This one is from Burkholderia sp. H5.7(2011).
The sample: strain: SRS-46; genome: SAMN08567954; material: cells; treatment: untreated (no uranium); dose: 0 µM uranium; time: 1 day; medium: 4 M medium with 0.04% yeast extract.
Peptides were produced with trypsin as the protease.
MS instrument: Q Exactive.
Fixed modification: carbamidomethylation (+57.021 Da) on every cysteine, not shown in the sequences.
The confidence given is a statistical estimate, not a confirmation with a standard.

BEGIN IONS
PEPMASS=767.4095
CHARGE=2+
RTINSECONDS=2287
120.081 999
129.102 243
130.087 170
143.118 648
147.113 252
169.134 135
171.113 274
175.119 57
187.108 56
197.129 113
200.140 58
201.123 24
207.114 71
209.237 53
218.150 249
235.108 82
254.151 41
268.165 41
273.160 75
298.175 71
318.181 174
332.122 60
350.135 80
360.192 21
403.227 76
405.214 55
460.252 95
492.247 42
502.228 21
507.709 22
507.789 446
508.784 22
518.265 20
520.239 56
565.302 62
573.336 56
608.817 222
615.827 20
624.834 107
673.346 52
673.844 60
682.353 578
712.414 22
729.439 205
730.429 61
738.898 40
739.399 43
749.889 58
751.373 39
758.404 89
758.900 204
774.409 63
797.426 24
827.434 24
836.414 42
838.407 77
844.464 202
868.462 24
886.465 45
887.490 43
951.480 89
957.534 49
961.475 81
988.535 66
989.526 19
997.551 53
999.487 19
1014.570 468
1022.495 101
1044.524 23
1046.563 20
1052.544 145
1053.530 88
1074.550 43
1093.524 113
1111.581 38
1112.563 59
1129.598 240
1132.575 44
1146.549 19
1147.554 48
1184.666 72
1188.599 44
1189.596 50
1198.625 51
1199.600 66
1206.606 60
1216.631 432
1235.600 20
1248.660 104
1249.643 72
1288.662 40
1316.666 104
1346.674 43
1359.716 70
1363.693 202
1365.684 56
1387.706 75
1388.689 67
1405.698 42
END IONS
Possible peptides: {"GIFSDGIDRLGGQAK": "secure, 99%"}
Modified residues: none
Formula: C66H108N20O22
Calculated monoisotopic mass: 1532.7947 Da
Matched intensity: 73%
Backbone bonds with an ion: 13 of 14
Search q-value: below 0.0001
Order not shown by the fragments: G6-I7
Annotation:
147.113	y1
218.150	y2
403.227	y4
460.252	y5
573.336	y6
729.439	y7
844.464	y8
1014.570	y10
507.789	y10^2
1129.598	y11
565.302	y11^2
1216.631	y12
608.817	y12^2
1363.693	y13
682.353	y13^2
738.898	y14^2
171.113	b2
318.181	b3
405.214	b4
520.239	b5
961.475	b9
1074.550	b10
1188.599	b12
1316.666	b13
1387.706	b14
129.102	y1-18
130.087	y1-17
200.140	y2-18
201.123	y2-17
712.414	y7-17
827.434	y8-17
997.551	y10-17
1111.581	y11-18
1112.563	y11-17
1198.625	y12-18
1199.600	y12-17
1346.674	y13-17
673.346	y13-18^2
673.844	y13-17^2
502.228	b5-18
143.118	a2
492.247	a5
1046.563	a10
1288.662	a13
758.404	prec-18^2
207.114	int(FS-28)
235.108	int(FS)
332.122	int(FSD-18)
350.135	int(FSD)
120.081	imm. F
739.399	y14^2 isotope
1189.596	b12 isotope